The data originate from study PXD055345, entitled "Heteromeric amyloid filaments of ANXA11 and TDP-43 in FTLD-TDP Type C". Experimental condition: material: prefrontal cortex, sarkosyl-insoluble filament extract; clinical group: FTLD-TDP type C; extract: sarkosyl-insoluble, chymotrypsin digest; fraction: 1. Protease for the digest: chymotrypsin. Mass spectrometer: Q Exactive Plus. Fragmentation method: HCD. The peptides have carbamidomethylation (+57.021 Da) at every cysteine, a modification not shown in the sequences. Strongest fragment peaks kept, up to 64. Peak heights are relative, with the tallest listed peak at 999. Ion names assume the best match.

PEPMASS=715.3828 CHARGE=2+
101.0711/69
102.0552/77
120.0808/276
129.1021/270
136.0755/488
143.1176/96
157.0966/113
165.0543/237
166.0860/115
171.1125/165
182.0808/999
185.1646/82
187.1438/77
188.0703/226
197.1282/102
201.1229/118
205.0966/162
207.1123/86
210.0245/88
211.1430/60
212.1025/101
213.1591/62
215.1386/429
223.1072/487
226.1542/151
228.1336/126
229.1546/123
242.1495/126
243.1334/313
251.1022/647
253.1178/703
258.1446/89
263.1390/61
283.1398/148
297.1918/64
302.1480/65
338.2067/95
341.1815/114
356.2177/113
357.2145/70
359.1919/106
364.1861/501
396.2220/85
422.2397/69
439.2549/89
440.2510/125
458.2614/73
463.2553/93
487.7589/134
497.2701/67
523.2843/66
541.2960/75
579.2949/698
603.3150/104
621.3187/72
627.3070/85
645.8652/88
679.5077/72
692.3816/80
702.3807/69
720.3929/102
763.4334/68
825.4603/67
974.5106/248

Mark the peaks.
{"182.08": "y1 +Y", "253.12": "y2 +A", "251.10": "b2 +SY", "364.19": "b3 +L", "463.26": "b4 +V", "621.32": "b6 +TG", "720.39": "b7 +V", "603.32": "b6-H2O", "702.38": "b7-H2O", "223.11": "a2", "228.13": "GVA internal", "258.14": "VTG internal", "357.21": "VTGV internal", "359.19": "TGVT internal", "136.08": "Imm-Y"}

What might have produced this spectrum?
SYLVTGVTTVGVAY, probability 0.99

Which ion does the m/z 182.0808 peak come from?
The signal at m/z 182.0808 corresponds to y1, namely the last residue (Y), charge 1+.